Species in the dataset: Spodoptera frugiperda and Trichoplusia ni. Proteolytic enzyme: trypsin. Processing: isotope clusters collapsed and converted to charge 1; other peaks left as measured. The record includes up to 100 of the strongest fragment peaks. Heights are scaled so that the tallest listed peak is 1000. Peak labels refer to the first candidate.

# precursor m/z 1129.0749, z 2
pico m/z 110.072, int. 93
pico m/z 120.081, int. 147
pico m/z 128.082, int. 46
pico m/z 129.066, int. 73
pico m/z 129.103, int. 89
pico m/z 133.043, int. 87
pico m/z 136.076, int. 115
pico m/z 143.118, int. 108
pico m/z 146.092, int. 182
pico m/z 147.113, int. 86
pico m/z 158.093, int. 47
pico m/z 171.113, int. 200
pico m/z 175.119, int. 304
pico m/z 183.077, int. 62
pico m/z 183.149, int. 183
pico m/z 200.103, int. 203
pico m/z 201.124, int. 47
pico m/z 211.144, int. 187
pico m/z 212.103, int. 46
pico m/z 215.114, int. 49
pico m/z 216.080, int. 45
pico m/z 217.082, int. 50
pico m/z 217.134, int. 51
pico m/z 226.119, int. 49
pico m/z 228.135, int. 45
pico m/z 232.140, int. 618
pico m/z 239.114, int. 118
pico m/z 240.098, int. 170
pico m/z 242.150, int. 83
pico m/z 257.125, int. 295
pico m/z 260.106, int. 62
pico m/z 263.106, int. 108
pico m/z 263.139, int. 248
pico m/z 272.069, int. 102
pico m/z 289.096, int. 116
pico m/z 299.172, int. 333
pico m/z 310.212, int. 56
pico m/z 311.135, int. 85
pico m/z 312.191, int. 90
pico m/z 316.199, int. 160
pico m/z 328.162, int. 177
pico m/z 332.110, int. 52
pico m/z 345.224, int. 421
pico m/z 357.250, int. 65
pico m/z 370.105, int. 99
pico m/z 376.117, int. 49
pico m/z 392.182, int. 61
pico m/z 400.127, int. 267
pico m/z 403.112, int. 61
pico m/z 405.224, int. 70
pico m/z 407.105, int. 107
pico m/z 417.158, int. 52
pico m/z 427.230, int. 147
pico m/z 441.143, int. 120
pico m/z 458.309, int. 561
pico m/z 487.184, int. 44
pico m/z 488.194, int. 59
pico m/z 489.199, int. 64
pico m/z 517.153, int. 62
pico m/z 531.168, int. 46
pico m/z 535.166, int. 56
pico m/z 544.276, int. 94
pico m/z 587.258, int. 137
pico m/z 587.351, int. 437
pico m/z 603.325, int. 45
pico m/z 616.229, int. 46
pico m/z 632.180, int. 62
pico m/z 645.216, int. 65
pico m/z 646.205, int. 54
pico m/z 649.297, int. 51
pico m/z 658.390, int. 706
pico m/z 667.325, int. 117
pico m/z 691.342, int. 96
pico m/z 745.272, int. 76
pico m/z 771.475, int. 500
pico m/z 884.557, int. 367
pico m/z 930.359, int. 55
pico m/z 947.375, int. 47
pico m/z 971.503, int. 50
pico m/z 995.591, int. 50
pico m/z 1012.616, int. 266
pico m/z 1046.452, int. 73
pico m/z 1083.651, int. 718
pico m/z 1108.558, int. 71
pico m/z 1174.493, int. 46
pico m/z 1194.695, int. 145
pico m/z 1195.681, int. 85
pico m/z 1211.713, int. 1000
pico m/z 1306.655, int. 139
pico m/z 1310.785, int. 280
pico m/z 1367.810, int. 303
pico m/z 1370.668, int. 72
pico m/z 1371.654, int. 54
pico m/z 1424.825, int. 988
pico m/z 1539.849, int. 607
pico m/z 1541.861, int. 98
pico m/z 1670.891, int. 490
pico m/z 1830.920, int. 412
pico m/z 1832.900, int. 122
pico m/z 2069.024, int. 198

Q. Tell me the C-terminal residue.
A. Arginine (R)

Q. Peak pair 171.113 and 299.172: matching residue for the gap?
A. gap=128.059; residue=glutamine (Q); residue mass=128.059

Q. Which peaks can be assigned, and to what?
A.
immonium C(cam) 133.043
a2 143.118
y1-NH3 158.093
b2 171.113
y1 175.119
int. AQ 200.103
y2-NH3 215.114
int. VQ 228.135
y2 232.140
int. QL 242.150
int. QQ 257.125
int. QC(cam) 289.096
b3 299.172
int. AQQ 328.162
y3 345.224
int. C(cam)MD 407.105
int. QQC(cam) 417.158
b4 427.230
y4 458.309
int. AQQC(cam) 488.194
int. QC(cam)MD 535.166
b5 587.258
y5 587.351
y6 658.390
y7 771.475
y8 884.557
b9 947.375
y9-NH3 995.591
y9 1012.616
y10 1083.651
b11 1174.493
y11-NH3 1194.695
y11 1211.713
y12 1310.785
y13 1367.810
y14 1424.825
y15 1539.849
y16 1670.891
y17 1830.920
y19-H2O 2069.024

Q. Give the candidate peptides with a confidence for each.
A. {"VAQQC(cam)MDGGVQAQLLAELLGR": "firm, 99%"}

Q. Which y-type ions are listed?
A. y1, y2, y3, y4, y5, y6, y7, y8, y9, y10, y11, y12, y13, y14, y15, y16 and y17.

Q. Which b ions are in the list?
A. b2, b3, b4, b5, b9 and b11.

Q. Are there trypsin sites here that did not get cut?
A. Missed sites: 0.